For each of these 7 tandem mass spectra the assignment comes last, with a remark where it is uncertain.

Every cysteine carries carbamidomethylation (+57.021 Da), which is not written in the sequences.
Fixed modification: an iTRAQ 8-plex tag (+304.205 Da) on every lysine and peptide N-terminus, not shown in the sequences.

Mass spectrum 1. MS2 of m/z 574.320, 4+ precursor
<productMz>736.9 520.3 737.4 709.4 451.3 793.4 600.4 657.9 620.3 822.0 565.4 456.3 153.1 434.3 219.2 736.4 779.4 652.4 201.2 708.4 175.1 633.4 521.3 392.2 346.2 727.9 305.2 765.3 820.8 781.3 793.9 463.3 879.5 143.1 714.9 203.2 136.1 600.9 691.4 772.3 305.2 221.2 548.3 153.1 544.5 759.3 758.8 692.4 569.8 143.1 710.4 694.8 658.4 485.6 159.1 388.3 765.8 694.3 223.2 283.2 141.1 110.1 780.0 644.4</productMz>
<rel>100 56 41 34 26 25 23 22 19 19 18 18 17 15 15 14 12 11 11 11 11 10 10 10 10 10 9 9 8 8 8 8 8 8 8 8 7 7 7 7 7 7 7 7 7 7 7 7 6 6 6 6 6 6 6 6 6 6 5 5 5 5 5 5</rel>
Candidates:
  S(+79.97)T(+79.97)LITKRSSTK - 50%
  ST(+79.97)LIT(+79.97)KRSSTK - 20%
  ST(+79.97)LITKRS(+79.97)STK - 5%
  STLIT(+79.97)KRS(+79.97)STK - 5%
Peak assignments (top candidate):
451.3	y1+ +K
765.3	y8++
822.0	y9++ +L
879.5	b4+
434.3	y1-NH3+
709.4	y4-NH3+
781.3	b4-H3PO4+
736.4	b7-H3PO4++
779.4	b8-H3PO4++
520.3	b8-H3PO4+++
657.9	y6++ or b6-H3PO4++
708.4	y7++ or y4-H2O+
710.4	y4-NH3+ 13C

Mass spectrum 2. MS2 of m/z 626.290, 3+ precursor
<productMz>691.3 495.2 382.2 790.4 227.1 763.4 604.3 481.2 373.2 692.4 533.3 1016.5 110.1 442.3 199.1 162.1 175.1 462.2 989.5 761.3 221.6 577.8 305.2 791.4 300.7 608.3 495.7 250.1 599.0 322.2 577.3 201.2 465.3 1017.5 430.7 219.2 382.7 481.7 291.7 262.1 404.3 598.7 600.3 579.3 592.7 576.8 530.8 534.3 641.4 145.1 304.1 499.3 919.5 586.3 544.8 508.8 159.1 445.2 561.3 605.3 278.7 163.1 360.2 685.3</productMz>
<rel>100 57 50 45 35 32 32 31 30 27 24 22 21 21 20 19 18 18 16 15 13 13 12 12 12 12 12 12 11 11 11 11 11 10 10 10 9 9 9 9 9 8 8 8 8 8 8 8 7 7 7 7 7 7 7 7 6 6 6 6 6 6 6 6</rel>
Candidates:
  CLVP(+15.99)HCVSS(+79.97)RYV - 65%
  CLVP(+15.99)HCVSSRY(+79.97)V - 15%
  CLVP(+15.99)HCVS(+79.97)SRYV - 5%
Peak assignments (top candidate):
219.2	y3++ +RYV
604.3	y4+ +S(+79.97)
691.3	y5+ +S
465.3	b1+ +C
533.3	b10+++
586.3	y4-H2O+
989.5	y8-H3PO4+
495.2	y8-H3PO4++
641.4	y10-H2O++
790.4	y6+ or b4+
110.1	immonium H
605.3	y4+ 13C
692.4	y5+ 13C

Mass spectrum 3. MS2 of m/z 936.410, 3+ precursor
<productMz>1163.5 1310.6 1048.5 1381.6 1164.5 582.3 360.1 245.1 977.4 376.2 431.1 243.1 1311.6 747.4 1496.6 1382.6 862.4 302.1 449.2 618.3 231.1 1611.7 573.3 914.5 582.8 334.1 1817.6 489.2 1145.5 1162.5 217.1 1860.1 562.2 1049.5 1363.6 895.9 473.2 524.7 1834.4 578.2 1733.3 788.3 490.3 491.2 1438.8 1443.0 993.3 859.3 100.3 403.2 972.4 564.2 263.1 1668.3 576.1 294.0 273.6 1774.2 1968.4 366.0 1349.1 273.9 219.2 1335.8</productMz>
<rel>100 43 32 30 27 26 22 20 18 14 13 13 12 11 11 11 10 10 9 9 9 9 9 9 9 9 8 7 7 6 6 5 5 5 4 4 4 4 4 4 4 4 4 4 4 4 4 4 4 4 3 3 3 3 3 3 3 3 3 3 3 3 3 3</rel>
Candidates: no peptide assigned

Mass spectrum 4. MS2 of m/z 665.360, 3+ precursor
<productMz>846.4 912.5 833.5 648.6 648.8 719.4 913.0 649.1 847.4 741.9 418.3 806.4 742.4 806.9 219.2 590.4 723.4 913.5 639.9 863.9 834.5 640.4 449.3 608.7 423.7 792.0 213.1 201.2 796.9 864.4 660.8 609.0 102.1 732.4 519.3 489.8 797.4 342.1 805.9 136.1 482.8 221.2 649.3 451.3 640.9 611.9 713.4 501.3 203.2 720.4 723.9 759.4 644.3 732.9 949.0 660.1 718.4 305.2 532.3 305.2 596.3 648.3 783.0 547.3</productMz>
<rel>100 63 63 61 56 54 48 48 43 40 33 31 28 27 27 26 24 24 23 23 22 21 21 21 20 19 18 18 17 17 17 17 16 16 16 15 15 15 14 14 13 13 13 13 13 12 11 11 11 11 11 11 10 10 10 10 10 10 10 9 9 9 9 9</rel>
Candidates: unassigned

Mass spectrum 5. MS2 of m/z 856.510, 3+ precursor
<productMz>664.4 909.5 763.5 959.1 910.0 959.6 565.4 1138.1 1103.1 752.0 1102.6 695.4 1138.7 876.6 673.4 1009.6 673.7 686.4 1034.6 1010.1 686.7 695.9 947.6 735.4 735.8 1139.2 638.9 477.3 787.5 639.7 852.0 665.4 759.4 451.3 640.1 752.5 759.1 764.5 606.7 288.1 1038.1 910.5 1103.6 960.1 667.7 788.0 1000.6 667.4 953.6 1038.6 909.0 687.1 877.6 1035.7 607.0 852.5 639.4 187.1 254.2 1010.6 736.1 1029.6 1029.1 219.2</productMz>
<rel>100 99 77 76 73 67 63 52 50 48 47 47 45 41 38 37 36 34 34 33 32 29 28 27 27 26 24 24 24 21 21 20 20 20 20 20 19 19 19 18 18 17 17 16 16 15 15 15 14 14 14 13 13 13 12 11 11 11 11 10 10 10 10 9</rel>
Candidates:
  VFVLMGILVFIS(+79.97)IWIK as its M+1 isotope - 98%
Bonds covered: 8 of 15
Peak assignments:
451.3	y1+ +K
695.4	y8++
752.0	y9++ +L
959.1	y13++
763.5	b4+
638.9	b9++
852.5	b12++ +FIS(+79.97)
909.0	b13++ +I
788.0	y11-H3PO4++
910.0	y13-H3PO4++
876.6	b5-H2O+
1009.6	b15-H3PO4++
764.5	b4+ 13C
877.6	b5-H2O+ 13C

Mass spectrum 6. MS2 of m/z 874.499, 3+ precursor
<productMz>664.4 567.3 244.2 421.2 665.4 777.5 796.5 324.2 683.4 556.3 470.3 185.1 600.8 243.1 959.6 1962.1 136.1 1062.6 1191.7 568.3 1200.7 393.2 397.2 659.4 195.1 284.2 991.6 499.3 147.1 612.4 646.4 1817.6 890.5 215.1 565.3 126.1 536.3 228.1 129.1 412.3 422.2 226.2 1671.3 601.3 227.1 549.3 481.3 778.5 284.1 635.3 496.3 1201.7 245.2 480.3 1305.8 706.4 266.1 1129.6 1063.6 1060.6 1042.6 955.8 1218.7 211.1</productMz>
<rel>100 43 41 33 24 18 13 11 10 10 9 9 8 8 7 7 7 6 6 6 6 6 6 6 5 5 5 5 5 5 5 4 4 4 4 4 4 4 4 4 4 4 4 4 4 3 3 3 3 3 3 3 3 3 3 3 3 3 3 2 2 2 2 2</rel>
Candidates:
  T(+79.97)RSGDPVKTTLINVK - 35%
  TRSGDPVKT(+79.97)TLINVK - 25%
  TRS(+79.97)GDPVKTTLINVK - 20%
Peak assignments (top candidate):
226.2	y1++ +K
664.4	y3+ +NV
777.5	y4+ +I
890.5	y5+ +L
991.6	y6+ +T
496.3	y6++
549.3	b7++
646.4	y3-H2O+
665.4	y3+ 13C
778.5	y4+ 13C

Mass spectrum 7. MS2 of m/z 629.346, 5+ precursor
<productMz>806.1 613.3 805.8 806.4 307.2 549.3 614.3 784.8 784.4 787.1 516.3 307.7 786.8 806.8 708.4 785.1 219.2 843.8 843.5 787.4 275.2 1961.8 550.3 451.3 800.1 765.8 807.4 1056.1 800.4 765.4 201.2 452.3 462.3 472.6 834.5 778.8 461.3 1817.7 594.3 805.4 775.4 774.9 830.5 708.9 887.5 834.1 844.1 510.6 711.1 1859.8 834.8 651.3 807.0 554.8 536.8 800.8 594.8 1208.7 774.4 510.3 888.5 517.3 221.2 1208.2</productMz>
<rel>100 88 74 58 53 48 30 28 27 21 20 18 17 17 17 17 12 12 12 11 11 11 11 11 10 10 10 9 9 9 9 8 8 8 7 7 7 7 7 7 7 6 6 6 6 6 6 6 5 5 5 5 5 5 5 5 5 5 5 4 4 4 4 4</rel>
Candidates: no peptide assigned

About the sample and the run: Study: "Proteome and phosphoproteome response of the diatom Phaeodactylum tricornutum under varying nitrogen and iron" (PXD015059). Derived from Phaeodactylum tricornutum. Instrument = LTQ Orbitrap Velos. Fragments were measured at unit resolution, so match them within 0.5 m/z.